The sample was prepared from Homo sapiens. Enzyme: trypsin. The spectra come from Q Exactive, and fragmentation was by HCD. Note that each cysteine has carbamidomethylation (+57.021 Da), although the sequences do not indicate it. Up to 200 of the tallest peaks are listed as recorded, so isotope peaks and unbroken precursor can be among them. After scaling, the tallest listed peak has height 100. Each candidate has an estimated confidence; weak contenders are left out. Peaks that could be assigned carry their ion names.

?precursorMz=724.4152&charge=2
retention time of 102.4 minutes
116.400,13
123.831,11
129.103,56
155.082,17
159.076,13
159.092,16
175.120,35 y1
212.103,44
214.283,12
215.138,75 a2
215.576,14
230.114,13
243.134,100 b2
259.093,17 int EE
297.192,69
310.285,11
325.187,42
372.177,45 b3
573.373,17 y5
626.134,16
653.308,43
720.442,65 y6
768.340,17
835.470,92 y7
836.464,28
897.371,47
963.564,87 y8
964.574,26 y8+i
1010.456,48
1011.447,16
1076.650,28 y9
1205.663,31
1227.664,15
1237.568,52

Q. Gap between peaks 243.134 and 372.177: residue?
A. The match is glutamate (E): gap 129.043, residue mass 129.043.

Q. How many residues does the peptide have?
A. 12 residues in total.

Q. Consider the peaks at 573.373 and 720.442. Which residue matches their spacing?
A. A residue mass of 147.068, that of phenylalanine (F), matches the observed gap of 147.069.

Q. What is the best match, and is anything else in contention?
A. IEEIKDFLLTAR
Estimated probability: 99%
Competing matches: nothing close

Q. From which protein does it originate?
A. Large ribosomal subunit protein eL38 (RPL38, P63173), residues 5 to 16.

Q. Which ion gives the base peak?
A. The peak at m/z 243.134 is b2: the first 2 residues (IE), charge 1+.

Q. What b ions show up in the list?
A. b2 and b3.

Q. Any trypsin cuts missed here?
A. 1; cleavage was missed after K5.